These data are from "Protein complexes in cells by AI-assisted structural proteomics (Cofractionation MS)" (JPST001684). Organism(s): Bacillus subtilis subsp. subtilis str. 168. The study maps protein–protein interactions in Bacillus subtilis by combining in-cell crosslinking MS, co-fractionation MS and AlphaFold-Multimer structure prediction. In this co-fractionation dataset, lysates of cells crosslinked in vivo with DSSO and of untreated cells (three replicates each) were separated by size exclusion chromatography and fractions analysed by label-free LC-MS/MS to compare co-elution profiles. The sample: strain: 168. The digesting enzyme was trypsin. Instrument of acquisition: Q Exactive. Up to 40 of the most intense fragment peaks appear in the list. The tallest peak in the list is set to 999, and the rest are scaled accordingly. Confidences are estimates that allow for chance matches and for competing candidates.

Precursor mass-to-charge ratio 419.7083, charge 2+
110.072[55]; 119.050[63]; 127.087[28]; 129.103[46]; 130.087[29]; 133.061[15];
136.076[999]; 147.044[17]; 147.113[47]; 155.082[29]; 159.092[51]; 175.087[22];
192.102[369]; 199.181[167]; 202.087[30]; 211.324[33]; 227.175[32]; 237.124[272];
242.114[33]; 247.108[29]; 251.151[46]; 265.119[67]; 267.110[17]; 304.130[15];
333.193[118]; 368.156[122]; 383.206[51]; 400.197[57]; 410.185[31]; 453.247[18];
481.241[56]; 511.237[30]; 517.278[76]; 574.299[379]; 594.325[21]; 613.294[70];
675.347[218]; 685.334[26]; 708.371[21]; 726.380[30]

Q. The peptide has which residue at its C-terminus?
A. K = lysine.

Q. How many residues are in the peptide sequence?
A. 7 amino acid residues.

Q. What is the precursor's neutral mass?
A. 837.402 Da, from (m/z − 1.00728) × 2.

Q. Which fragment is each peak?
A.
* 147.113 = y1
* 333.193 = y2
* 517.278 = y4
* 574.299 = y5
* 675.347 = y6
* 265.119 = b2
* 129.103 = y1-H2O
* 130.087 = y1-NH3
* 247.108 = b2-H2O
* 304.130 = b3-H2O
* 237.124 = a2
* 127.087 = int(GP-CO)
* 155.082 = int(GP)
* 242.114 = int(GPS)
* 136.076 = immonium Y
* 159.092 = immonium W

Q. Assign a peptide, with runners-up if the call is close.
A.
  YTGPSWK (99%)

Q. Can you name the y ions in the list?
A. y1, y2, y4, y5 and y6.